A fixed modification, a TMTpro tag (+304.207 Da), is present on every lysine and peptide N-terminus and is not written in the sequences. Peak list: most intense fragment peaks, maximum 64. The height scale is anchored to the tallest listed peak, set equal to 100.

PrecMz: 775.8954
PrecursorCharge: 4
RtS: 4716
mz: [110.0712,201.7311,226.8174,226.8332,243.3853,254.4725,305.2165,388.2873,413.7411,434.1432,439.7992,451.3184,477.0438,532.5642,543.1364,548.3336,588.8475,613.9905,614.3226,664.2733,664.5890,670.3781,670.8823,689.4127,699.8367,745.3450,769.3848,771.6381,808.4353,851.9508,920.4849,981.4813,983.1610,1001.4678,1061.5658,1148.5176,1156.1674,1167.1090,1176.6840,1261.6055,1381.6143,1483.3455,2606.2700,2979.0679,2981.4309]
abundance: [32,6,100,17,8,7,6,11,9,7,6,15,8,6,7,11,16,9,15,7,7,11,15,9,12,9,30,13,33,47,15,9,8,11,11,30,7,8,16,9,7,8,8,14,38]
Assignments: 851.9508 -> y11^2 | 808.4353 -> y10^2 | 110.0712 -> imm H | 1148.5176 -> b7 | 769.3848 -> b4 | 1176.6840 -> y7 | 588.8475 -> y7^2 | 614.3226 -> y12^3 13C | 920.4849 -> y12^2 | 451.3184 -> y1 | 670.8823 -> y8^2 13C | 771.6381 -> precursor-NH3^4 | 699.8367 -> b9^2 | 1001.4678 -> b6-H2O | 670.3781 -> y8^2 | 1261.6055 -> b8 | 613.9905 -> y12^3
ID: EMGFYSEIHSFEYPTEEIRK [very likely]
Elemental formula: C129[13C]14H212N28[15N]4O42S | Monoisotopic mass: 3099.5509 Da | Intensity explained: 48% | From protein: GMP synthase [glutamine-hydrolyzing] (guaA, Q6MLD2) | Position in protein: 23-42 | Organism: Bdellovibrio bacteriovorus | Precursor neutral mass: 3099.552 Da | Order not fixed by the main ion series: E1-F4, Y5-E7, F11-E12, P14-R19

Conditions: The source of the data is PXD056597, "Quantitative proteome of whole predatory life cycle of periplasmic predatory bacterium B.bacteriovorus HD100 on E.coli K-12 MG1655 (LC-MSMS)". The sample was prepared from Bdellovibrio bacteriovorus HD100. The sample: strain: HD100 and K-12 MG1655; material: cell pellet; genotype: wild type; medium: Ca/HEPES buffer. Digested with trypsin. Recorded on Orbitrap Fusion Lumos.